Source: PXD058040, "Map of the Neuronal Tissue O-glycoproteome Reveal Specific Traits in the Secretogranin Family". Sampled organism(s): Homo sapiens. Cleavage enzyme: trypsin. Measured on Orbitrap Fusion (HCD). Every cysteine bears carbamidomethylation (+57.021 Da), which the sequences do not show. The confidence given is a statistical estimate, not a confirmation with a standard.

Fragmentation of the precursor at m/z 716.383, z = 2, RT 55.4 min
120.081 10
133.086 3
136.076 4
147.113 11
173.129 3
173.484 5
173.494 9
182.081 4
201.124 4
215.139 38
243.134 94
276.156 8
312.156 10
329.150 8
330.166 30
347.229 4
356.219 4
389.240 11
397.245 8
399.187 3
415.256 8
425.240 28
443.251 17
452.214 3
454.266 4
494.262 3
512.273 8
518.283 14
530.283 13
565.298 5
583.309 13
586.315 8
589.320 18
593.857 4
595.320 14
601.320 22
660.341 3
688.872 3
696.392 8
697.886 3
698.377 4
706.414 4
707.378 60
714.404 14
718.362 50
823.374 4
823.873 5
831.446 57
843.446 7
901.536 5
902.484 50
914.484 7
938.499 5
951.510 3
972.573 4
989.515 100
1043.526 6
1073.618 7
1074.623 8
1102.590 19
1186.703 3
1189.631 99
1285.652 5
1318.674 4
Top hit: LESLSAIEAELEK, confident
Molecular formula: C62H106N14O24
Calculated monoisotopic mass: 1430.7504 Da
Protein: Chromogranin-A (CHGA, P10645)
Residues: 434-446
Matched peaks: y9 (989.515) | y11 (1189.631) | b2 (243.134) | p-H2O^2 (707.378) | y7 (831.446) | y8 (902.484) | y6 (718.362) | a2 (215.139) | b3 (330.166) | b4-H2O (425.240) | b6 (601.320) | y10 (1102.590) | y5 (589.320) | b4 (443.251) | y11^2 (595.320) | y4 (518.283) | b7 (714.404) | b6-H2O (583.309) | b5 (530.283) | y3 (389.240) | y1 (147.113) | b3-H2O (312.156) | b5-H2O (512.273) | y11-H2O^2 (586.315) | a4 (415.256) | b7-H2O (696.392) | y2 (276.156) | b8 (843.446) | b9 (914.484) | b10 (1043.526) | b12 (1285.652) | SL internal (201.124) | y12 (1318.674) | SL-CO internal (173.129)